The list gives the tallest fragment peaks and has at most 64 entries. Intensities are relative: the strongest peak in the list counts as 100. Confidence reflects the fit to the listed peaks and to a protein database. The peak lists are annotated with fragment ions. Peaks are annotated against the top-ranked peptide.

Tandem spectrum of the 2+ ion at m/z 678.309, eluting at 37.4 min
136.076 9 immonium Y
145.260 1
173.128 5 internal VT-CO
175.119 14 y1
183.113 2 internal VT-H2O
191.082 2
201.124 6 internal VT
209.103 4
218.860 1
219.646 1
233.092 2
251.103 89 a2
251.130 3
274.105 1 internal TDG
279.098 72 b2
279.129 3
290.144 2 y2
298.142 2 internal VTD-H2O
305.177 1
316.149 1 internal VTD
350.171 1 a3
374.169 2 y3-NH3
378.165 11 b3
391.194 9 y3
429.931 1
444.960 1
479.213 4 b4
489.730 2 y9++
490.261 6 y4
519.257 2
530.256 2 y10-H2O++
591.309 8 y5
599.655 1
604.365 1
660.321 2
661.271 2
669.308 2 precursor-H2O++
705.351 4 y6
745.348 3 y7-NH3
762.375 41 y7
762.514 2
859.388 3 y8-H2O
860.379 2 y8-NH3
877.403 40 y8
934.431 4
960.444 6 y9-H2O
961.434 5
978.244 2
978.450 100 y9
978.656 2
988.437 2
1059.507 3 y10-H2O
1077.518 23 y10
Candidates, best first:
1. DYVTDGNTVTDR (prob. 99%)
Modified residues: none
Precursor neutral mass: 1354.603 Da
Specificity: one end was not made by the enzyme
Stretches of unproven order: D1-Y2

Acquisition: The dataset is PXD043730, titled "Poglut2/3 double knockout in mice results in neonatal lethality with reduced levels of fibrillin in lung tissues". organism=Mus musculus. Digestion of the proteins employed trypsin. Fragment spectra were generated by HCD and measured on Q Exactive.